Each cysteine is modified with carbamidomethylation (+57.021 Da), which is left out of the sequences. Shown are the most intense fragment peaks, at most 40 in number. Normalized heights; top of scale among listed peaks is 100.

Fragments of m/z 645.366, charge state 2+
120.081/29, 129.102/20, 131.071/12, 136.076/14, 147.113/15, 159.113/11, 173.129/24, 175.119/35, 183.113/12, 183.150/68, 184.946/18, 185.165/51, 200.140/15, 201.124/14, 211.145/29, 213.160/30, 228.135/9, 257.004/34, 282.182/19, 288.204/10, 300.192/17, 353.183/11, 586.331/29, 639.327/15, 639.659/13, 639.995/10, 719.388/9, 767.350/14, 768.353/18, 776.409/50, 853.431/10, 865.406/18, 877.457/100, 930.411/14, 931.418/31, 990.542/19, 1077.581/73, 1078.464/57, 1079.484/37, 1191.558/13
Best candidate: VLSITGCSAILR
Estimated confidence: 0.99
Lower-ranked matches: n/a
Modifications: only the fixed ones
Chemical formula: C55H100N16O17S
Share of listed intensity explained: 45%
Bonds covered: 7 of 11
Observed mass: 1288.717 Da
Peak assignments:
173.129: internal LS-CO
175.119: y1+
183.113: internal LS-H2O
185.165: a2+
201.124: internal LS
213.160: b2+
282.182: b3-H2O+
288.204: y2+
300.192: b3+
719.388: y6+
776.409: y7+
877.457: y8+
990.542: y9+
1077.581: y10+

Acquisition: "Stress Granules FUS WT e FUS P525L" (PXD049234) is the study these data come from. The material is from Homo sapiens. The study characterises the protein content of stress granules in a neural human cell model carrying wild-type FUS or the ALS-linked FUS P525L mutant. Stress granules induced by arsenite were immunoprecipitated through GFP-tagged G3BP1, with beads-only controls, in triplicate. Sample conditions: material: stress granule immunoprecipitate; genotype: FUS wild type; treatment: anti-GFP pull-down (GFP-G3BP1); stress: sodium arsenite 0.5 mM. Proteins were cut into peptides with trypsin. Acquisition details: instrument Orbitrap Exploris 480, fragmentation HCD.